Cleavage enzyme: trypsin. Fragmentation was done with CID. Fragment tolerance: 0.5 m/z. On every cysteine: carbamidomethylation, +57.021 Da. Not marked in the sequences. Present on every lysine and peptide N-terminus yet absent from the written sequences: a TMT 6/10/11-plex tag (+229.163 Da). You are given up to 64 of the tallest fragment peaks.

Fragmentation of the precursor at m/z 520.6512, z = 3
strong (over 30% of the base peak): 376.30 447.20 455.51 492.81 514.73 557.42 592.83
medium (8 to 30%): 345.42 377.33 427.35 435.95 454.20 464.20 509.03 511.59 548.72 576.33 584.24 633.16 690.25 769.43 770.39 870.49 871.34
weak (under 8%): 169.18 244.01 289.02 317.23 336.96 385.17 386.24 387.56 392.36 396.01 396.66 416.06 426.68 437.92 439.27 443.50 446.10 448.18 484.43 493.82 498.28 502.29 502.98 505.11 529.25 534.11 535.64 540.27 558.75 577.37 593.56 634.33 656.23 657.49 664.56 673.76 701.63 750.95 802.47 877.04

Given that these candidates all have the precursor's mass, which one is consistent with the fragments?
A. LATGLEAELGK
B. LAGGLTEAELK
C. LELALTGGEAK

Best fit: C
b and y ions matched: 2 for A, 3 for B and 12 for C.

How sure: confident, 99%
Fragment ions: {"y1+ +K": 376.30, "y2+ +A": 447.20, "y3+ +E": 576.33, "y4+ +G": 633.16, "y5+ +G": 690.25, "y5++": 345.42, "b4+": 656.23, "b5+ +L": 769.43, "b6+ +T": 870.49, "b6++": 435.95, "b7++ +G": 464.20, "b8++ +G": 492.81, "b10++ +EA": 592.83, "b2-H2O+": 454.20, "b7-H2O++": 455.51, "b9++ or a3+": 557.42, "precursor-H2O+++": 514.73, "y1+ isotope": 377.33, "y2+ isotope": 448.18, "y3+ isotope": 577.37, "y4+ isotope": 634.33, "b5+ isotope": 770.39}